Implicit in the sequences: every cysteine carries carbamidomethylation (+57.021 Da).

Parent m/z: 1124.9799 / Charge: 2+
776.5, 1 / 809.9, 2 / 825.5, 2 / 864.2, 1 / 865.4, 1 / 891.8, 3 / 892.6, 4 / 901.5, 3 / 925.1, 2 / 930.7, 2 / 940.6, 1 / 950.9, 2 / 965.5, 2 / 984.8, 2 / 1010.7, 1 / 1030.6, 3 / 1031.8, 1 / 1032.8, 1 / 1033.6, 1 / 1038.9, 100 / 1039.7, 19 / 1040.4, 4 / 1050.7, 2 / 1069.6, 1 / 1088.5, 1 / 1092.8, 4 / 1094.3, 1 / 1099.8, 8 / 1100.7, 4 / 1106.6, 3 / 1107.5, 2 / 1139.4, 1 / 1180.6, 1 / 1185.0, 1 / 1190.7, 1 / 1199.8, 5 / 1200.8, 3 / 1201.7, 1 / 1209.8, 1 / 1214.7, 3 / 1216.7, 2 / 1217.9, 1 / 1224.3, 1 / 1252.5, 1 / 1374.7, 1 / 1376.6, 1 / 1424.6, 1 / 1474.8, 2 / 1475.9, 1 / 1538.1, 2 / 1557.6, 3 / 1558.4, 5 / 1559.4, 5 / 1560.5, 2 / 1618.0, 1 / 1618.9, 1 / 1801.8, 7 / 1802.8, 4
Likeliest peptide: GDFKPDDEEFEDASGNVYSK 90%
Modifications: none
Formula: C97H137N23O39
Monoisotopic mass: 2247.9444 Da
Precursor mass error: +0.4 ppm
Explained intensity: 47%
Bonds covered: 3 of 19
Protein's organism: Chlamydomonas reinhardtii
Residues whose order the peaks leave open: G1-D2, F3-K4, P5-E9, F10-K20
Peak annotations:
776.5, 1 (?) / 809.9, 2 (?) / 825.5, 2 (?) / 864.2, 1 (?) / 865.4, 1 (?) / 891.8, 3 (?) / 892.6, 4 (?) / 901.5, 3 (y_16++) / 925.1, 2 (?) / 930.7, 2 (?) / 940.6, 1 (?) / 950.9, 2 (?) / 965.5, 2 (?) / 984.8, 2 (?) / 1010.7, 1 (?) / 1030.6, 3 (?) / 1031.8, 1 (?) / 1032.8, 1 (?) / 1033.6, 1 (?) / 1038.9, 100 (y_18++) / 1039.7, 19 (?) / 1040.4, 4 (?) / 1050.7, 2 (?) / 1069.6, 1 (?) / 1088.5, 1 (?) / 1092.8, 4 (?) / 1094.3, 1 (?) / 1099.8, 8 (?) / 1100.7, 4 (?) / 1106.6, 3 (?) / 1107.5, 2 (?) / 1139.4, 1 (?) / 1180.6, 1 (?) / 1185.0, 1 (?) / 1190.7, 1 (?) / 1199.8, 5 (?) / 1200.8, 3 (?) / 1201.7, 1 (?) / 1209.8, 1 (?) / 1214.7, 3 (?) / 1216.7, 2 (y_11) / 1217.9, 1 (y_11 13C) / 1224.3, 1 (?) / 1252.5, 1 (?) / 1374.7, 1 (?) / 1376.6, 1 (?) / 1424.6, 1 (?) / 1474.8, 2 (?) / 1475.9, 1 (?) / 1538.1, 2 (?) / 1557.6, 3 (?) / 1558.4, 5 (?) / 1559.4, 5 (?) / 1560.5, 2 (?) / 1618.0, 1 (?) / 1618.9, 1 (?) / 1801.8, 7 (y_16) / 1802.8, 4 (y_16 13C)

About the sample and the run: Species of origin: Chlamydomonas reinhardtii. Conditions of this sample: run type: fraction series; strain: UTEX 2337 (cell wall-less); material: whole cells; extract: nuclear extract (CelLytic PN kit); method: size exclusion fractionation (BioSep-SEC-s4000), Orbitrap Fusion; fraction: 27. Proteins were digested with trypsin. Fragment m/z values are accurate only to about 0.5.